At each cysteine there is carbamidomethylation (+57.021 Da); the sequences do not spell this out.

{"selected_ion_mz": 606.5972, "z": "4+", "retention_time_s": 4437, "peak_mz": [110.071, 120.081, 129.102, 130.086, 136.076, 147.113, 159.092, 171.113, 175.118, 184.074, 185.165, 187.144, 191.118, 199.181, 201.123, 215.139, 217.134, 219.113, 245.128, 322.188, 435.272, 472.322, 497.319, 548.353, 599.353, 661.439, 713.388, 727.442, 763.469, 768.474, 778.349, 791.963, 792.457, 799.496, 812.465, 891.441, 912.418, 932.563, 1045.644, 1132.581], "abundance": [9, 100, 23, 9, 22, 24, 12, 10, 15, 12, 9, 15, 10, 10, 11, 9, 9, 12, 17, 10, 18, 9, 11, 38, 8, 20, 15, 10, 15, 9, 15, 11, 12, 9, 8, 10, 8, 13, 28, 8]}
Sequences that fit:
- IGIVELAHVLPTEENFLLLFR (90%)
Modifications: none; Chemical formula: C115H183N27O30; Calculated monoisotopic mass: 2422.3624 Da; Error: -1.1 ppm; Matched intensity: 42%; Cleavages seen: 8 of 20; Order taken from the database: I1-G2, I3-V9, P11-F16
Annotated peaks: {"110.071": "Imm-H", "120.081": "Imm-F", "171.113": "b(2)", "175.118": "y(1)", "322.188": "y(2)", "435.272": "y(3)", "548.353": "y(4)", "661.439": "y(5)", "932.563": "b(9)", "1045.644": "b(10)"}

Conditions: The study covers Homo sapiens and Mus musculus. Conditions of this sample: strain: C57BL/6; material: cerebellum; genotype: wild type; extract: whole tissue lysate (8 M urea); method: Orbitrap Exploris 480. The digestion used trypsin. Fragmentation type: HCD.